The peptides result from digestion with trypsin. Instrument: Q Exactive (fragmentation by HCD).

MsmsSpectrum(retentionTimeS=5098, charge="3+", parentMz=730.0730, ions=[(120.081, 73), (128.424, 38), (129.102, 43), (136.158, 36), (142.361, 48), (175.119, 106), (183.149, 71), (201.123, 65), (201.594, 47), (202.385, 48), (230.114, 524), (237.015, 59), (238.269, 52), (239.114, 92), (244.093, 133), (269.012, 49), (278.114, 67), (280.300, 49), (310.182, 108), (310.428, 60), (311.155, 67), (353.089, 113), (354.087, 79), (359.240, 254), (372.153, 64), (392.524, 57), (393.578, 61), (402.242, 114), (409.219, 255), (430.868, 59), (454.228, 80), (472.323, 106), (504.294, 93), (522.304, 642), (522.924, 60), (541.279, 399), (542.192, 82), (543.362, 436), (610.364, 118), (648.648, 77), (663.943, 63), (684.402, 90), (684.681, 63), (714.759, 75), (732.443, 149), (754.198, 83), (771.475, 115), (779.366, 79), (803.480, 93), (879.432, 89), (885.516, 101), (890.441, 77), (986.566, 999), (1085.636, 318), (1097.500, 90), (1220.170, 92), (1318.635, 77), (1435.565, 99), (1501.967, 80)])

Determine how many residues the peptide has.
Its length is 21 residues.

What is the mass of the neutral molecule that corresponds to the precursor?
That works out to 2187.197 Da: (m/z − 1.00728) × 3.

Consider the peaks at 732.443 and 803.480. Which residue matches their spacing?
The observed gap, 71.037, agrees with the residue mass of alanine (A), 71.037.

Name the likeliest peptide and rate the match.
1. HTAVIPIAGDQVTNDIALALR, confident

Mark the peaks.
986.566 y9, 522.304 b5, 543.362 y5, 1085.636 y10, 409.219 b4, 359.240 y3, 732.443 b7, 244.093 int. DQ, 771.475 y7, 402.242 b8^2, 310.182 b6^2, 175.119 y1, 472.323 y4, 885.516 y8, 504.294 b5-H2O, 803.480 b8, 239.114 b2, 454.228 int. PIAGD, 201.123 int. VT, 372.153 int. AGDQ

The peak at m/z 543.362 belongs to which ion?
For m/z 543.362, the assignment is y5: the last 5 residues (ALALR), charge 1+.

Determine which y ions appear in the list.
y1, y3, y4, y5, y7, y8, y9 and y10.

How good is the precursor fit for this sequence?
The error is -1.8 ppm relative to the theoretical m/z of 730.0743.

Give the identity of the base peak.
m/z 986.566 represents y9, namely the last 9 residues (TNDIALALR), charge 1+.